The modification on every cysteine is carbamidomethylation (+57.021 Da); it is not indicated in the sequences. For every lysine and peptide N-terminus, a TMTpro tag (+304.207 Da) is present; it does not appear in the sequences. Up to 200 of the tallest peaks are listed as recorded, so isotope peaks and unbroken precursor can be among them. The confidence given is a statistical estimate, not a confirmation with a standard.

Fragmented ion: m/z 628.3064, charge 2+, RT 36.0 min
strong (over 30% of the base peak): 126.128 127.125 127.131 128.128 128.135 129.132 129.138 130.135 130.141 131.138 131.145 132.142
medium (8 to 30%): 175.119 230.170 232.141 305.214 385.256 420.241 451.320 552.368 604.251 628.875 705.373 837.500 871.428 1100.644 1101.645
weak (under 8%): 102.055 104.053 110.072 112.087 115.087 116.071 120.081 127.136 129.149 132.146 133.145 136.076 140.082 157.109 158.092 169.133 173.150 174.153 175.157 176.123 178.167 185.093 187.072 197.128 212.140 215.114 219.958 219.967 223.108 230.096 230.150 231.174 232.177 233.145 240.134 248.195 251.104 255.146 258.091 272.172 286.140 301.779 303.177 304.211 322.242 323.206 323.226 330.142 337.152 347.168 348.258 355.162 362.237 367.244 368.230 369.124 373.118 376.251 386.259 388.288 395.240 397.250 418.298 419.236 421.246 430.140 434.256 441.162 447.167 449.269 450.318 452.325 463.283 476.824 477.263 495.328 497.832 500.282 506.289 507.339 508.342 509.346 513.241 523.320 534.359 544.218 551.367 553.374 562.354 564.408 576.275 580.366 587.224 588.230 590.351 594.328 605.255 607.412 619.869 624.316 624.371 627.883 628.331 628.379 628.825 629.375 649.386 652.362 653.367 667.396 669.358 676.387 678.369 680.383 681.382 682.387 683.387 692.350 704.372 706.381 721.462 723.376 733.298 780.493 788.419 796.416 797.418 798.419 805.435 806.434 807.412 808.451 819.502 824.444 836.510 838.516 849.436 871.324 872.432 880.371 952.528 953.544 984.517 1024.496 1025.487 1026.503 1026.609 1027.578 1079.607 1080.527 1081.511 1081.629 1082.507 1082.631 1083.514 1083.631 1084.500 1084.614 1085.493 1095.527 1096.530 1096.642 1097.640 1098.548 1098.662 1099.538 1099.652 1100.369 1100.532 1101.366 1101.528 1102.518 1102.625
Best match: AFEPCDGR, probability 95%
Modified residues: only the fixed ones
Monoisotopic mass: 1254.5988 Da
Share of listed intensity explained: 71%
Backbone bonds with an ion: 6 of 7
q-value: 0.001
Protein: Probable methyltransferase PMT2 (At1g26850, B9DFI7)
Taxon: Arabidopsis thaliana
Measured neutral mass: 1254.598 Da
Order not shown by the fragments: P4-C5
Explained peaks: 126.128: tag reporter, 128.128: tag reporter, 129.138: tag reporter, 130.135: tag reporter, 129.132: tag reporter, 131.145: tag reporter, 130.141: tag reporter, 132.142: tag reporter, 128.135: tag reporter, 127.125: tag reporter, 127.131: tag reporter, 131.138: tag reporter, 232.141: y2, 175.119: y1, 604.251: y5, 305.214: whole tag, 652.362: b3, 158.092: y1-NH3, 587.224: y5-NH3, 376.251: b1, 523.320: b2, 112.087: R-NH3 immonium, 348.258: a1, 605.255: y5 M+1, 215.114: y2-NH3, 132.146: tag reporter, 624.371: a3, 127.136: tag reporter, 133.145: tag reporter, 653.367: b3 M+1, 233.145: y2 M+1, 176.123: y1 M+1, 330.142: y3-NH3, 347.168: y3, 120.081: F immonium, 733.298: y6, 588.230: y5-NH3 M+1, 495.328: a2, 102.055: E immonium, 157.109: y1-H2O

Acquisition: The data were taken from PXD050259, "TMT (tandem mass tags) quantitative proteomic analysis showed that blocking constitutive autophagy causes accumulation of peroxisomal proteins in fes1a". organism=Arabidopsis thaliana. Experimental condition: material: seedlings; medium: MS solid medium. Protein cleavage by trypsin. Acquisition: HCD on Q Exactive HF.